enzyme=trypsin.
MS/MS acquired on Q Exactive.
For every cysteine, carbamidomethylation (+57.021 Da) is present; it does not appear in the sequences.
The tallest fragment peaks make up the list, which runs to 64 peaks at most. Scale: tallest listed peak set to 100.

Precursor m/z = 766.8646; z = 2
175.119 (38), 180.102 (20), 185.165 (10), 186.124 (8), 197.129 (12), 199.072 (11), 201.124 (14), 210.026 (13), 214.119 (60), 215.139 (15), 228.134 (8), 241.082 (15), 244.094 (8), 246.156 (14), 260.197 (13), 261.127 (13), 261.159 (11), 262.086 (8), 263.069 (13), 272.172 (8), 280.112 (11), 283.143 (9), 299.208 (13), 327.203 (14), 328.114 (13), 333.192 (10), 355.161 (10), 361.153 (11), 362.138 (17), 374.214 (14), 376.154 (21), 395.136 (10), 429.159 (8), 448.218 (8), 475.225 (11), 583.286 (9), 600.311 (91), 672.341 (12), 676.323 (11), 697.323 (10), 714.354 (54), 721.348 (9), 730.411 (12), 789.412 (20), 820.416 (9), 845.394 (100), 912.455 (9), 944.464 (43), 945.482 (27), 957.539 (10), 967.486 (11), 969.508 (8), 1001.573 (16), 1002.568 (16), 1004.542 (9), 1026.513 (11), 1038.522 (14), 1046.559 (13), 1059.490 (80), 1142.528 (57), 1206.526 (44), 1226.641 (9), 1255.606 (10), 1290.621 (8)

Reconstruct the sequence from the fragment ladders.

The precursor ion (m/z 766.8646, charge 2+) has a neutral mass of 1531.715 Da.

The y ions, taken from the C-terminus, build up from water plus a proton (19.018):
y1 175.119: +156.101 = R
y2 246.156: +71.037 = A
y3 374.214: +128.058 = Q
y5 600.311: +226.097 = a gap (could be E + P, in either order)
y6 714.354: +114.043 = N
y7 845.394: +131.040 = M
y8 944.464: +99.070 = V
y9 1059.490: +115.026 = D
y10 1206.526: +147.036 = M(+15.99)
From the final y ion to the full peptide (MH+): 326.20 = residues left unassigned

With a proton (1.007) as the starting point, the b ladder from the N-terminus reads:
b ion 214.119: +213.112 = a gap (could be G + R, or N + V, in either order)
b ion 327.203: +113.084 = L/I

So far the sequence reads <213.112>LM[+15.9949]DVMN<226.097>QAR, with masses in place of the unread parts. L = Leu or Ile.

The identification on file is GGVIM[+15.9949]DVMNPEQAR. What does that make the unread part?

The gap of 213.112 is GGV, calculated 213.111.
The gap of 226.097 is PE, calculated 226.095.
Its calculated mass is 1531.712 Da, and the precursor gives 1531.715.

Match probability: 99%
Interpreted peaks:
175.12 → y1
186.12 → a3
214.12 → b3
246.16 → y2
261.13 → int IM[+15.9949]
263.07 → int M[+15.9949]D
299.21 → a4
327.20 → b4
355.16 → int PEQ
362.14 → int M[+15.9949]DV
374.21 → y3
376.15 → int IM[+15.9949]D
475.23 → int VIM[+15.9949]D
583.29 → y5-NH3
600.31 → y5
697.32 → y6-NH3
714.35 → y6
845.39 → y7
944.46 → y8
1059.49 → y9
1142.53 → y10-CH4SO
1206.53 → y10
1255.61 → y11-CH4SO